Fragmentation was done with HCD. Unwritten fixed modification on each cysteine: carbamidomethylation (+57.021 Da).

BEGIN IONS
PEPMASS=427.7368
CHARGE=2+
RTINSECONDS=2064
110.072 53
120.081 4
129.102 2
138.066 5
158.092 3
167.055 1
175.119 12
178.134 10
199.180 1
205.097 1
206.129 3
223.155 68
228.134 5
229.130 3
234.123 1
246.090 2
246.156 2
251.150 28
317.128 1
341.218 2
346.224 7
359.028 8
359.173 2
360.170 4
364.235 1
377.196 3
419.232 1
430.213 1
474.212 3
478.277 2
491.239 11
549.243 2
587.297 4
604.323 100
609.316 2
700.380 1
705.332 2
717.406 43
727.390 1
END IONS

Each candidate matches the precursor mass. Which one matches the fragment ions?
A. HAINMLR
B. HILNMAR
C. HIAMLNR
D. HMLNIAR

B
Matched b and y ions stand at 2 for A, 10 for B, 4 for C and 4 for D.

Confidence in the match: 99%
Peaks accounted for: y1 175.119, y2 246.156, y3 377.196, y4 491.239, y5 604.323, y6 717.406, b2 251.150, b3 364.235, b4 478.277, b5 609.316, y1-NH3 158.092, y2-NH3 229.130, y3-NH3 360.170, y4-NH3 474.212, y5-NH3 587.297, y6-NH3 700.380, b3-H2O 346.224, a2 223.155, int. LN 228.134, int. NM 246.090, int. NMA 317.128, int. ILN 341.218, int. LNM 359.173, int. LNMA 430.213, H immonium 110.072